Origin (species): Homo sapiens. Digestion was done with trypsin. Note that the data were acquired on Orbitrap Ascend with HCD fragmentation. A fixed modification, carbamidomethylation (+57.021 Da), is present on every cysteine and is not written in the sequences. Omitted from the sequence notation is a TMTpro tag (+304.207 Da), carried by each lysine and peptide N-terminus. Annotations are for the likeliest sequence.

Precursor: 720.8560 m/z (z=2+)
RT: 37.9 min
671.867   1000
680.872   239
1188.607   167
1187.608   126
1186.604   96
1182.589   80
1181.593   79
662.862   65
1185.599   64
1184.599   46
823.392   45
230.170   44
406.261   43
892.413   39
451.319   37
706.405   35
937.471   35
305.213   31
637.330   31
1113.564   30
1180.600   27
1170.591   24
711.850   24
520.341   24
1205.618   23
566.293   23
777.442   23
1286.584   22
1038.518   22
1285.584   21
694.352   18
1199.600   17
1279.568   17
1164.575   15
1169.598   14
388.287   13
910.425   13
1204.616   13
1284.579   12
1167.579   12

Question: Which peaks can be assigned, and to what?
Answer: y1 +K = 451.32, b1 +T = 406.26, b2 +C = 566.29, b3 +A = 637.33, b4 +G = 694.35, b5 +E = 823.39, y2-H3PO4 = 520.34, y4-H3PO4 = 706.41, y5-H3PO4 = 777.44, y6-H3PO4 = 937.47, b6-H3PO4 = 892.41, p-H3PO4++ = 671.87, p-H2O++ = 711.85, tag ion = 305.21

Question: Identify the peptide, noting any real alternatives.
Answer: TCAGES(ph)K
How sure: high

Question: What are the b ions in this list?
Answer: b1, b2, b3, b4 and b5.

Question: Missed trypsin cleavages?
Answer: Missed cleavages: none.

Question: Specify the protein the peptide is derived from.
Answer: Supervillin (SVIL, O95425), residues 177 to 183.